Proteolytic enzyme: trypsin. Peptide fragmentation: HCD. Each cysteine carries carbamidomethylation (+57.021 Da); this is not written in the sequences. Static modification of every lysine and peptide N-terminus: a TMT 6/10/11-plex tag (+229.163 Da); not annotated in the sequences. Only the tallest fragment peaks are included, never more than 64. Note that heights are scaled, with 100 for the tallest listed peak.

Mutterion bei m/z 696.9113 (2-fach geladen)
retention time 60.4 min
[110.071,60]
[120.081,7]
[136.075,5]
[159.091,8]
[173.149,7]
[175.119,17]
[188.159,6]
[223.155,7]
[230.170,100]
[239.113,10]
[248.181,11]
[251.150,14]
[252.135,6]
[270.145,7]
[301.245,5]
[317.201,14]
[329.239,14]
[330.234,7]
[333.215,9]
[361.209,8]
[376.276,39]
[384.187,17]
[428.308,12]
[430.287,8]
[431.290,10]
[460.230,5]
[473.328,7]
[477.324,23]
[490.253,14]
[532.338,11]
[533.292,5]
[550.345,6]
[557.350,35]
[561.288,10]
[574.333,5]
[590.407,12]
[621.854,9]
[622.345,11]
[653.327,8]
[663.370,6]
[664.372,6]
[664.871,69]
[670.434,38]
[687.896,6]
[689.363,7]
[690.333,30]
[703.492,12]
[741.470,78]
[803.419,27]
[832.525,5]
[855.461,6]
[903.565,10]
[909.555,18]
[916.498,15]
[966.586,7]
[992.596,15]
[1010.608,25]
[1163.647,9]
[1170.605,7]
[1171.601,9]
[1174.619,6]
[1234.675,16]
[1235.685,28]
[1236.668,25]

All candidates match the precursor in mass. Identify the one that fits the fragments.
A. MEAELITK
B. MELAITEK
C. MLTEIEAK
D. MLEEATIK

It is A, MEAELITK. Counting the matched b and y ions gives 12 for A, 4 for B, 2 for C and 4 for D.

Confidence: very strong, 99%
Marked peaks:
  230.17 intact tag
  333.22 a1
  361.21 b1
  376.28 y1
  477.32 y2
  490.25 b2
  533.29 a3
  561.29 b3
  590.41 y3
  687.90 precursor-H2O++
  690.33 b4
  703.49 y4
  803.42 b5
  832.53 y5
  903.57 y6
  916.50 b6